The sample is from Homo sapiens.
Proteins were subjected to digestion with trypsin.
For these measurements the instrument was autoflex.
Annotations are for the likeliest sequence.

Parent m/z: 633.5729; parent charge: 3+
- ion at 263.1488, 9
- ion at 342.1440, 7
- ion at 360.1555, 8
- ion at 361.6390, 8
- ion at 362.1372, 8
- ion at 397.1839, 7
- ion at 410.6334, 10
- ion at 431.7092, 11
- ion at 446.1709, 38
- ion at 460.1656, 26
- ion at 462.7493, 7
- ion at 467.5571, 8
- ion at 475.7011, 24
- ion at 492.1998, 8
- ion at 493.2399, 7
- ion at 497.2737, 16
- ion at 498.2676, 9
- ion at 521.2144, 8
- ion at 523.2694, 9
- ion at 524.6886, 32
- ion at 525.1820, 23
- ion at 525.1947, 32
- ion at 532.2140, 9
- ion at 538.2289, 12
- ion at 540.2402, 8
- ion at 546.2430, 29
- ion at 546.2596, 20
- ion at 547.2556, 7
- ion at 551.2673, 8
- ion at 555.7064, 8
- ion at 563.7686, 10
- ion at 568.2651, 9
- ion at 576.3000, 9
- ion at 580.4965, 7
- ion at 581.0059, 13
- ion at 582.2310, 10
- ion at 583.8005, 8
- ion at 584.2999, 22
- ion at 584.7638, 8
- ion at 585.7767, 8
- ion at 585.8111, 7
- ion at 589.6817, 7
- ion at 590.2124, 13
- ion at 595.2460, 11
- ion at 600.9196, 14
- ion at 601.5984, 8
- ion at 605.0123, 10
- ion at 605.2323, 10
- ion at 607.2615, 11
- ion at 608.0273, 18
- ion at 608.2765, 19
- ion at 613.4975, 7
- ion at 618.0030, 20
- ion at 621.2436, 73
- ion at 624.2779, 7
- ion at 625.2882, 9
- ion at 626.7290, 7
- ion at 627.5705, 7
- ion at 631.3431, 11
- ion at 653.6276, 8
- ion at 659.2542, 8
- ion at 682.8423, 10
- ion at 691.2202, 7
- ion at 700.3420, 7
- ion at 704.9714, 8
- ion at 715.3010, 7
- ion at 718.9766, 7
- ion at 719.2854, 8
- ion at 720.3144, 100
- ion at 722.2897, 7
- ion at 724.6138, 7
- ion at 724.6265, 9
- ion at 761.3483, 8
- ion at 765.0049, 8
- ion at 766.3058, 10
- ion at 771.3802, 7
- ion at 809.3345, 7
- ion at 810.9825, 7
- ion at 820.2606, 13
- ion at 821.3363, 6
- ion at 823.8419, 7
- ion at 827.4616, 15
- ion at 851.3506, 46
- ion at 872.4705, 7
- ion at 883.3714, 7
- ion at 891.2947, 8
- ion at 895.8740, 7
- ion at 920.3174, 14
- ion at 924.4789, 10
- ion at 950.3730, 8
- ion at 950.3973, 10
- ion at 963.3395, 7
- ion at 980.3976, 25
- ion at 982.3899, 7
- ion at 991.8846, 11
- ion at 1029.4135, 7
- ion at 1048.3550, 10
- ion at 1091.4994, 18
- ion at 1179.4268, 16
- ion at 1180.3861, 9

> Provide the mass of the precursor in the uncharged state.
M = (m/z − 1.00728) × 3 = 1897.697 Da.

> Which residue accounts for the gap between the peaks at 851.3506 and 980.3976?
The step is 129.0470; glutamate (E) has residue mass 129.0426 and matches it.

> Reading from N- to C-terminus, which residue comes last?
Arginine, symbol R.

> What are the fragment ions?
492.1998 is y(4), 621.2436 is y(5), 720.3144 is y(6), 851.3506 is y(7), 980.3976 is y(8), 540.2402 is y(9)^2+, 538.2289 is b(4), 820.2606 is b(6), 410.6334 is b(6)^2+, 460.1656 is b(7)^2+, 1048.3550 is b(8), 524.6886 is b(8)^2+, 1179.4268 is b(9), 590.2124 is b(9)^2+, 360.1555 is y(3)-17, 521.2144 is b(4)-17, 607.2615 is b(5)-98, 722.2897 is b(6)-98, 950.3973 is b(8)-98, 475.7011 is b(8)-98^2+, 600.9196 is precursor-98^3+, 627.5705 is precursor-18^3+, 525.1947 is b(8)^2+ isotope

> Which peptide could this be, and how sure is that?
HREDS[Phospho]DVEMVEDDSR [secure, 99%]

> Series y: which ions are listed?
y4, y5, y6, y7, y8 and y9.